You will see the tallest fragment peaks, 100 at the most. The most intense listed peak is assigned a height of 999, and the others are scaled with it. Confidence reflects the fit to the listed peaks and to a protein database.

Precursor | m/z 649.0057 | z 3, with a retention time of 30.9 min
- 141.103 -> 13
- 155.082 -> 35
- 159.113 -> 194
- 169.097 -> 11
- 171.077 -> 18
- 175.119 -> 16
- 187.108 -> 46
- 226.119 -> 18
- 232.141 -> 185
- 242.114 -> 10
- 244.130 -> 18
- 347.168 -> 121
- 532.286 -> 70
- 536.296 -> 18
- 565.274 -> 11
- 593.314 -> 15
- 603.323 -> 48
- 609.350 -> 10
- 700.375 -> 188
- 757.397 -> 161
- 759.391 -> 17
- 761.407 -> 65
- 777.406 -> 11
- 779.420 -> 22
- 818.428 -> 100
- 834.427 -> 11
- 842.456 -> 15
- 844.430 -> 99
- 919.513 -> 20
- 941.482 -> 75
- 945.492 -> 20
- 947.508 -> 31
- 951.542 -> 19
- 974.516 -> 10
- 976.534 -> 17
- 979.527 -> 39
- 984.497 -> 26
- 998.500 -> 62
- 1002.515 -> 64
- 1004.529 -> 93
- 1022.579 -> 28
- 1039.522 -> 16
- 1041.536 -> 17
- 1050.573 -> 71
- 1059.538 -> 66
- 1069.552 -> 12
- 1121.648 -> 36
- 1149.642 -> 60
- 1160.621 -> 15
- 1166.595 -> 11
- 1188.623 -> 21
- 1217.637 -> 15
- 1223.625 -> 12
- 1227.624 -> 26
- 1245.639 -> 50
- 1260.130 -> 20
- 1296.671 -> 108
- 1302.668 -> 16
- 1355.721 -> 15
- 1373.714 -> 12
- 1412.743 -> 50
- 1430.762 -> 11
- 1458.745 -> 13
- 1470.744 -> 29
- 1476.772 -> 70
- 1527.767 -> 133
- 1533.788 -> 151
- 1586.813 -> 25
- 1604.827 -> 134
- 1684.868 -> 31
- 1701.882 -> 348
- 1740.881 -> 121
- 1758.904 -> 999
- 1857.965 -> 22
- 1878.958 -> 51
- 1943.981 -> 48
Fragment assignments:
mz,ion
175.12,y1+
232.14,y2+
347.17,y3+
532.29,y5+
603.32,y6+
700.38,y7+
757.40,y8+
844.43,y9+
941.48,y10+
998.50,y11+
1166.60,y13+
1223.63,y14+
1476.77,y16+
1533.79,y17+
1604.83,y18+
1701.88,y19+
1758.90,y20+
1857.97,y21+
187.11,b2+
244.13,b3+
779.42,b9+
947.51,b11+
1004.53,b12+
1188.62,b14+
1245.64,b15+
1470.74,b18+
1586.81,y18-H2O+
1684.87,y19-NH3+
1740.88,y20-H2O+
169.10,b2-H2O+
226.12,b3-H2O+
761.41,b9-H2O+
1227.62,b15-H2O+
159.11,a2+
919.51,a11+
976.53,a12+
1160.62,a14+
1217.64,a15+
155.08,int(GP)
242.11,int(GPS)
536.30,int(PAGPRG)
Proposed peptides:
1) SVGPAGPRGPAGPSGPAGKDGR, 99%
Elemental formula: C81H133N29O27
Error: +1.4 ppm
Bond coverage: 19 of 21
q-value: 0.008
Source protein: Collagen alpha-2(I) chain (COL1A2, P08123)
Protein positions: 1046-1067
Residues the ladder does not order: P7-R8, P10-A11

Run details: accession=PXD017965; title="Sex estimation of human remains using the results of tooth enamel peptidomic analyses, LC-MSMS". Sample source (organism): Homo sapiens. Sample details: material: tooth enamel (archaeological remains). Protease: none. Acquired on Q Exactive.